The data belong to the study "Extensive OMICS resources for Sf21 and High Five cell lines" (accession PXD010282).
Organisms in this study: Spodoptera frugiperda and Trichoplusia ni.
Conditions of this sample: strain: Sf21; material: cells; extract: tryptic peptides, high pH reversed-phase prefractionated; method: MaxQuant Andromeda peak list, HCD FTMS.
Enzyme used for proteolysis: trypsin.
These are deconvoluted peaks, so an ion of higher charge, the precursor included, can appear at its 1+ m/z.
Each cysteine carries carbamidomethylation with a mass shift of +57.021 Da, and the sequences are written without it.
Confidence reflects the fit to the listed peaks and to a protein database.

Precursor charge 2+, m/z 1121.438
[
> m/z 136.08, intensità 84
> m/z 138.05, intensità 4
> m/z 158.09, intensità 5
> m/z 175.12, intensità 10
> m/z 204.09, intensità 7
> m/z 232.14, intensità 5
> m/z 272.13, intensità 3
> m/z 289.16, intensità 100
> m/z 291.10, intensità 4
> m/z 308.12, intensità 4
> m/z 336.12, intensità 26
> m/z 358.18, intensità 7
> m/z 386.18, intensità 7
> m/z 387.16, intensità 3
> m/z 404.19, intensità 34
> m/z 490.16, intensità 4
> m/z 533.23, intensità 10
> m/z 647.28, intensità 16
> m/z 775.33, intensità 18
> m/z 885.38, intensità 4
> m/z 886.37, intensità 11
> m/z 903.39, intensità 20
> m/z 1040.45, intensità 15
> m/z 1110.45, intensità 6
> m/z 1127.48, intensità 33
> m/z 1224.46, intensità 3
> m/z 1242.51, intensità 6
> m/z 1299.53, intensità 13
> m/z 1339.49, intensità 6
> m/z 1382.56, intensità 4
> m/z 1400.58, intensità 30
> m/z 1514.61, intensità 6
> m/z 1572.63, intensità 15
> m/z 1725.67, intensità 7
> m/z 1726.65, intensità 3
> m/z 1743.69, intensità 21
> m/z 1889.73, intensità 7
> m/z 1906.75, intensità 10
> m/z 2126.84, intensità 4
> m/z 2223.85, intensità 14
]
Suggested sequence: DGYYGNGDTGDSHQQNEN[Deamidated]GGR
Match confidence: confident
Competing matches: n/a
Elemental formula: C88H124N30O40
Intensity explained: 92%
Backbone bonds with an ion: 17 of 20
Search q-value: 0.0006
Order taken from the database: G2-Y3, G5-N6, G7-D8
Interpreted peaks:
[
> m/z 136.08, intensità 84 [Y immonium]
> m/z 138.05, intensità 4 [none]
> m/z 158.09, intensità 5 [y1-NH3]
> m/z 175.12, intensità 10 [y1]
> m/z 204.09, intensità 7 [none]
> m/z 232.14, intensità 5 [y2]
> m/z 272.13, intensità 3 [y3-NH3]
> m/z 289.16, intensità 100 [y3]
> m/z 291.10, intensità 4 [none]
> m/z 308.12, intensità 4 [a3]
> m/z 336.12, intensità 26 [b3]
> m/z 358.18, intensità 7 [none]
> m/z 386.18, intensità 7 [y4-H2O]
> m/z 387.16, intensità 3 [y4-NH3]
> m/z 404.19, intensità 34 [y4]
> m/z 490.16, intensità 4 [none]
> m/z 533.23, intensità 10 [y5]
> m/z 647.28, intensità 16 [y6]
> m/z 775.33, intensità 18 [y7]
> m/z 885.38, intensità 4 [y8-H2O]
> m/z 886.37, intensità 11 [y8-NH3]
> m/z 903.39, intensità 20 [y8]
> m/z 1040.45, intensità 15 [y9]
> m/z 1110.45, intensità 6 [y10-NH3]
> m/z 1127.48, intensità 33 [y10]
> m/z 1224.46, intensità 3 [none]
> m/z 1242.51, intensità 6 [y11]
> m/z 1299.53, intensità 13 [y12]
> m/z 1339.49, intensità 6 [b13]
> m/z 1382.56, intensità 4 [y13-H2O]
> m/z 1400.58, intensità 30 [y13]
> m/z 1514.61, intensità 6 [none]
> m/z 1572.63, intensità 15 [y15]
> m/z 1725.67, intensità 7 [y17-H2O]
> m/z 1726.65, intensità 3 [y17-NH3]
> m/z 1743.69, intensità 21 [y17]
> m/z 1889.73, intensità 7 [y18-NH3]
> m/z 1906.75, intensità 10 [y18]
> m/z 2126.84, intensità 4 [y20]
> m/z 2223.85, intensità 14 [none]
]